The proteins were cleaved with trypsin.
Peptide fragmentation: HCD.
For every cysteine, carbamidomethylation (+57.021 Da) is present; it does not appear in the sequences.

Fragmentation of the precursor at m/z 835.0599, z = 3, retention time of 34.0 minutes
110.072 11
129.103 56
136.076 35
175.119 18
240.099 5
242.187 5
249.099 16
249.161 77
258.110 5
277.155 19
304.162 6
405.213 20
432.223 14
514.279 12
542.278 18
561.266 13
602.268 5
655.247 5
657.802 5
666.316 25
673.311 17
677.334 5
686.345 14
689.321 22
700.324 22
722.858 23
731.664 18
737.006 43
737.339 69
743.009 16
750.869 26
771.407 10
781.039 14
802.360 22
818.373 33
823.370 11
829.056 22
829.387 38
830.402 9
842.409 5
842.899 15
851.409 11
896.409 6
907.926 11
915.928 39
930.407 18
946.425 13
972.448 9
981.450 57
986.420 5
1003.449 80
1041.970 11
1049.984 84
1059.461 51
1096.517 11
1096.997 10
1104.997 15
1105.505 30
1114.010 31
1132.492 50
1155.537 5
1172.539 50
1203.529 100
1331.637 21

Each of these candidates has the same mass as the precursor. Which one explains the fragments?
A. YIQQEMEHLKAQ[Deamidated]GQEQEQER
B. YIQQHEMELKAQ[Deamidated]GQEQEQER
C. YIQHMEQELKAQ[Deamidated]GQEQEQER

It is C, YIQHMEQELKAQ[Deamidated]GQEQEQER. The b and y ions that match come to 23 for A, 24 for B and 30 for C.

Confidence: very high, 99%
Explained peaks: H immonium = 110.072, Y immonium = 136.076, y1 = 175.119, int(EQ-H2O) = 240.099, int(LK) = 242.187, a2 = 249.161, int(EQ) = 258.110, b2 = 277.155, y2 = 304.162, b3 = 405.213, y3 = 432.223, a4 = 514.279, b4 = 542.278, y4 = 561.266, y10^2 = 602.268, y11-NH3^2 = 657.802, y11^2 = 666.316, b5 = 673.311, b11-H2O^2 = 677.334, b11^2 = 686.345, y5 = 689.321, y17^3 = 700.324, y12^2 = 722.858, y18^3 = 743.009, b12^2 = 750.869, b6 = 802.360, y6 = 818.373, prec-H2O^3 = 829.056, prec-NH3^3 = 829.387, y14-H2O^2 = 842.409, y14-NH3^2 = 842.899, y14^2 = 851.409, b15^2 = 907.926, y15^2 = 915.928, b7 = 930.407, y7 = 946.425, y16-H2O^2 = 972.448, y16^2 = 981.450, y8-NH3 = 986.420, y8 = 1003.449, y17^2 = 1049.984, b8 = 1059.461, y18-H2O^2 = 1104.997, y18-NH3^2 = 1105.505, y18^2 = 1114.010, y9 = 1132.492, b9 = 1172.539, y10 = 1203.529, y11 = 1331.637